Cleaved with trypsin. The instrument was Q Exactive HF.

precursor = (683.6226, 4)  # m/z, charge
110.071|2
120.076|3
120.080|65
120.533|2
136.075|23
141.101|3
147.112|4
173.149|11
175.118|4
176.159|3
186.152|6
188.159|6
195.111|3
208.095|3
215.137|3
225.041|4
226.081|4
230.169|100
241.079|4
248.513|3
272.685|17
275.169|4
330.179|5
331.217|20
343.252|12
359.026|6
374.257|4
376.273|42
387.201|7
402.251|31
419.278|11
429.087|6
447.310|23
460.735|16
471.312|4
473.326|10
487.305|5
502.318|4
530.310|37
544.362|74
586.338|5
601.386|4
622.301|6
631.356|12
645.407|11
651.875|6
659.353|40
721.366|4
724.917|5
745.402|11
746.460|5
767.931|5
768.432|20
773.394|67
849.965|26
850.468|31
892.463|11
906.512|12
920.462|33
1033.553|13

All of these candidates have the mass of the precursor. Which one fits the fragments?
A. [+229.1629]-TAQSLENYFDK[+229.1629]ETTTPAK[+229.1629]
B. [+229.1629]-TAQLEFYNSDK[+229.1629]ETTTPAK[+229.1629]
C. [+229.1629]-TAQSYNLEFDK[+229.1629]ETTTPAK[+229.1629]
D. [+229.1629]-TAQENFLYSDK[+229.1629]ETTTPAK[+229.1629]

Candidate D: [+229.1629]-TAQENFLYSDK[+229.1629]ETTTPAK[+229.1629].

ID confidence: high, 99%
Peak identities:
- y1, 376.27
- y2, 447.31
- y3, 544.36
- y3^2+, 272.69
- y4, 645.41
- y5, 746.46
- y9^2+, 724.92
- y10^2+, 768.43
- y11^2+, 849.97
- y12^2+, 906.51
- b1, 331.22
- b2, 402.25
- b3, 530.31
- b4, 659.35
- b5, 773.39
- b6, 920.46
- b7, 1033.55
- a2, 374.26
- a3, 502.32
- a4, 631.36
- a5, 745.40
- a6, 892.46
- internal K[+229.1629]E, 487.31
- imm(F), 120.08
- imm(Y), 136.08
- intact tag, 230.17
- y11^2+ 13C, 850.47